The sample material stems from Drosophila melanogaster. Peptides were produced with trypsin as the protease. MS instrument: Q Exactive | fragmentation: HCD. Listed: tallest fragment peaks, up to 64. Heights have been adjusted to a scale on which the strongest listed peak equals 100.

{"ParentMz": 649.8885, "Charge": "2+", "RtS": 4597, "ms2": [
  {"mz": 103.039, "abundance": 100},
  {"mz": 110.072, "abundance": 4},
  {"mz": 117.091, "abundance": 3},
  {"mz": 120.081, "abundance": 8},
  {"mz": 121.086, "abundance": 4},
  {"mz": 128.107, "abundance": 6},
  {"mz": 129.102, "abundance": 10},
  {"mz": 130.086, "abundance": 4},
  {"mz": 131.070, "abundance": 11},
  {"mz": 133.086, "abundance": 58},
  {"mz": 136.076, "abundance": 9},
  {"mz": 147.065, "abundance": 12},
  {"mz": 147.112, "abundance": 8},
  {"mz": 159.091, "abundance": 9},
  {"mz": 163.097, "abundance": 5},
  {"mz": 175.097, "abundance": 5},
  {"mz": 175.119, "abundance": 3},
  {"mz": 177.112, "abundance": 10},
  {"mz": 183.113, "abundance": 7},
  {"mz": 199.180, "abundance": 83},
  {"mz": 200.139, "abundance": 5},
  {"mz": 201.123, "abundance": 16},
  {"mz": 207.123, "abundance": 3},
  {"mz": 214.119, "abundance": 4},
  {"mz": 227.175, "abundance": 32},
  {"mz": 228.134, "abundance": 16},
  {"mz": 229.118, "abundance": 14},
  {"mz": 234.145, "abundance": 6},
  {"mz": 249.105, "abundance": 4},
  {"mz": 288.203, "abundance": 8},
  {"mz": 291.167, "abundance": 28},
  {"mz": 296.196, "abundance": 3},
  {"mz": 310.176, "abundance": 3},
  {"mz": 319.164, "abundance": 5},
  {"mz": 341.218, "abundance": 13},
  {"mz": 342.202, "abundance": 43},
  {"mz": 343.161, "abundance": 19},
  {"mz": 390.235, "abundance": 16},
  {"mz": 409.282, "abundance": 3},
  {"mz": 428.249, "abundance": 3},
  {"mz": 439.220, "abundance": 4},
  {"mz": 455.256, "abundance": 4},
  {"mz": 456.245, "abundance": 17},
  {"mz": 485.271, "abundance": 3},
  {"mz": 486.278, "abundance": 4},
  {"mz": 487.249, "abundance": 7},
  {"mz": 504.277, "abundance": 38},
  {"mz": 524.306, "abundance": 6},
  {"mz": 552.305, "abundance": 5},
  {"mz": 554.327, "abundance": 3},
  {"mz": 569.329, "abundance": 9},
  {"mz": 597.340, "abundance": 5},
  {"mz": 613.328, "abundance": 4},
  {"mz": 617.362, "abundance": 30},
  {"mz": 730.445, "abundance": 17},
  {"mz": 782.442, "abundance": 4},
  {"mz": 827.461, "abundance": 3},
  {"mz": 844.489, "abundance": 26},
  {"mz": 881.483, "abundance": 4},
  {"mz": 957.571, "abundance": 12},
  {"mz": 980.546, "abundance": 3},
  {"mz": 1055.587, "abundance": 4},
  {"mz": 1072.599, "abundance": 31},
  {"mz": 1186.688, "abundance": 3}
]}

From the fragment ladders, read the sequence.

The precursor at m/z 649.8885, charge 2+, has a neutral mass of 1297.762 Da.

Starting from water plus a proton (19.018), the y series reads from the C-terminus:
y1 147.112: +128.094 = K
y2 234.145: +87.033 = S
y3 291.167: +57.022 = G
y4 390.235: +99.068 = V
y5 504.277: +114.042 = N
y6 617.362: +113.085 = L/I
y7 730.445: +113.083 = L/I
y8 844.489: +114.044 = N
y9 957.571: +113.082 = L/I
y10 1072.599: +115.028 = D
The gap from the last y ion to the whole peptide (MH+) is 226.17, which corresponds to a mass that would fit L/I + L/I

b-ion ladder, read starting at the N-terminus, from a single proton (1.007):
b2 227.175: +226.168 = a mass that would fit L/I + L/I
b3 342.202: +115.027 = D
b5 569.329: +227.127 = possibly A + R, or L/I + N, or Q + V (order not shown)

Result: <226.168>DLNLLNVGSK, incomplete where a mass is shown. Each L may be isoleucine.

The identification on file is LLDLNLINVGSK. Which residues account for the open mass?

LL accounts for the 226.168 gap (calc. 226.168).
The peptide's calculated mass is 1297.761 Da.

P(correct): 99%
Fragment ions:
| m/z | ion |
|---|---|
| 147.11 | y(1) |
| 234.15 | y(2) |
| 291.17 | y(3) |
| 390.24 | y(4) |
| 504.28 | y(5) |
| 617.36 | y(6) |
| 730.45 | y(7) |
| 844.49 | y(8) |
| 957.57 | y(9) |
| 1072.60 | y(10) |
| 227.18 | b(2) |
| 342.20 | b(3) |
| 569.33 | b(5) |
| 129.10 | y(1)-H2O |
| 130.09 | y(1)-NH3 |
| 487.25 | y(5)-NH3 |
| 827.46 | y(8)-NH3 |
| 552.31 | b(5)-NH3 |
| 199.18 | a(2) |
| 200.14 | int. LN-CO |
| 201.12 | int. LD-CO |
| 214.12 | int. NV |
| 228.13 | int. LN |
| 229.12 | int. LD |
| 341.22 | int. LNL |
| 343.16 | int. DLN |
| 456.25 | int. LDLN |